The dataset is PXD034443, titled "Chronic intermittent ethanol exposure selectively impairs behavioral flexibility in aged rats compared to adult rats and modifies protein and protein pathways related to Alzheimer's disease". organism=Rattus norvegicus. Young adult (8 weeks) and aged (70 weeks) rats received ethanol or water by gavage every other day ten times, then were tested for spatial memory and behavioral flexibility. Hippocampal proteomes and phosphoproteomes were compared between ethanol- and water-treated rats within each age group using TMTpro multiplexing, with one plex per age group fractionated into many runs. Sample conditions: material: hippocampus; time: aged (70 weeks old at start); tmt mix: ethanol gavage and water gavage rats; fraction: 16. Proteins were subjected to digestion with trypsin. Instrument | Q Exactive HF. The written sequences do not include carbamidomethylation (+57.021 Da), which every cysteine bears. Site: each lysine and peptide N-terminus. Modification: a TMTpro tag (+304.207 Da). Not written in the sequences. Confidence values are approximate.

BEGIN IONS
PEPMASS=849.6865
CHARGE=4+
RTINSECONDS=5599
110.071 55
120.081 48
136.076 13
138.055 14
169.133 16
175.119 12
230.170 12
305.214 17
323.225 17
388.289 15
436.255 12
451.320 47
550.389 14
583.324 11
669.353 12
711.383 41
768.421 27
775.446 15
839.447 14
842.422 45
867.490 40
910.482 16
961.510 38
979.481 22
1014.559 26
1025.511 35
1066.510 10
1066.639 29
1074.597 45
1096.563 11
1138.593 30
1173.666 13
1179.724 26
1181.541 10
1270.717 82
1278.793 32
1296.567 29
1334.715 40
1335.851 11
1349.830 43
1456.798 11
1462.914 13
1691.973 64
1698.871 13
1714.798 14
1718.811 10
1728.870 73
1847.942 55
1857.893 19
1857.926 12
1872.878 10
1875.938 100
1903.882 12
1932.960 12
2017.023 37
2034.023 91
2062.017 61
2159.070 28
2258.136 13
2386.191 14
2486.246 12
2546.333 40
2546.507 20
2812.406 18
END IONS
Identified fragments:
mz,ion
175.119,y1 +R
839.447,y7
910.482,y8 +A
1025.511,y9 +D
1138.593,y10 +L
1334.715,y12 +PV
436.255,b1 +M
583.324,b2 +F
711.383,b3 +Q
842.422,b4 +M
979.481,b5 +H
1066.510,b6 +S
1181.541,b7 +D
1296.567,b8 +D
1728.870,b9 +K
1875.938,b10 +F
2062.017,b11 +W
2159.070,b12 +P
2258.136,b13 +V
2486.246,b15 +LD
775.446,y7-CH4SO
961.510,y9-CH4SO
1074.597,y10-CH4SO
1173.666,y11-CH4SO
1270.717,y12-CH4SO
1456.798,y13-CH4SO
1857.926,b10-H2O
1847.942,a10
2034.023,a11
110.071,immonium H
120.081,immonium F
305.214,intact tag
Putative peptide: MFQMHSDDKFWPVLDATFVM[Oxidation]VAR, 99%
Modifications: oxidation on M20; Molecular formula: C143[13C]14H237N33[15N]4O40S3; Precursor error: +0.2 ppm; Matched intensity: 61%; Cleavages seen: 17 of 22; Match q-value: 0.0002; Protein match: Acyl-CoA thioesterase 9 (Acot9, Q5U2X8); Stretches of unproven order: T17-A22